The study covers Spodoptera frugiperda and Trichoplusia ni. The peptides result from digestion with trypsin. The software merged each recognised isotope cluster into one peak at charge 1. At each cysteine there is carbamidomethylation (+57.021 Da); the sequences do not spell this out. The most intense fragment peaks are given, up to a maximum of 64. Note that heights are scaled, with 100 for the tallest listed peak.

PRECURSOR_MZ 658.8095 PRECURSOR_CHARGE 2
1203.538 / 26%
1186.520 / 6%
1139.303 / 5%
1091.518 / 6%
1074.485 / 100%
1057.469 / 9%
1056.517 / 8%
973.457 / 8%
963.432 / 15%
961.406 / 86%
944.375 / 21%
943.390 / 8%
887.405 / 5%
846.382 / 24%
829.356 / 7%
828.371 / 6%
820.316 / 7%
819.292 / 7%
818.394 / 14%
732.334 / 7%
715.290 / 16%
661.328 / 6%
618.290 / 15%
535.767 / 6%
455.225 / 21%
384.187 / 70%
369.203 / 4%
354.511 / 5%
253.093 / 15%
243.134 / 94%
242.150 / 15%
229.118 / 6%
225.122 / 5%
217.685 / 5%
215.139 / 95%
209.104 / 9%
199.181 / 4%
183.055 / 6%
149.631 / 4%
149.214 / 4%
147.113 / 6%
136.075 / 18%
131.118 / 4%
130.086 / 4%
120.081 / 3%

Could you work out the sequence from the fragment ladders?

The uncharged mass of the precursor at m/z 658.8095 (2+) is 1315.604 Da.

y ions read from the C-terminal end; the starting point is water plus a proton (19.018):
y? 384.187: +365.169 = a stretch that the mass alone does not identify
y? 455.225: +71.038 = A
y? 618.290: +163.065 = Y
y? 732.334: +114.044 = N
y? 846.382: +114.048 = N
y? 961.406: +115.024 = D
y? 1074.485: +113.079 = L/I
y? 1203.538: +129.053 = E
What remains between the final y ion and the whole peptide (MH+)? 113.07 = L/I

What the steps support is LELDNNYA[365.169 Da]; they leave the rest open. Each L may be isoleucine.

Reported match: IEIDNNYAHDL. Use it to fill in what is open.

365.169 = HDL (calculated 365.170)
Calculated mass 1315.604 Da; observed 1315.604 Da.

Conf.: 0.99
Fragment assignments: {"Imm-Y": 136.075, "int(AH)": 209.104, "a2": 215.139, "b2-H2O": 225.122, "y2-H2O": 229.118, "b2": 243.134, "int(HD)": 253.093, "y3": 384.187, "y4": 455.225, "y5": 618.290, "y6": 732.334, "y7-H2O": 828.371, "y7-NH3": 829.356, "y7": 846.382, "y8-H2O": 943.390, "y8-NH3": 944.375, "y8": 961.406, "y9-NH3": 1057.469, "y9": 1074.485, "y10-NH3": 1186.520, "y10": 1203.538}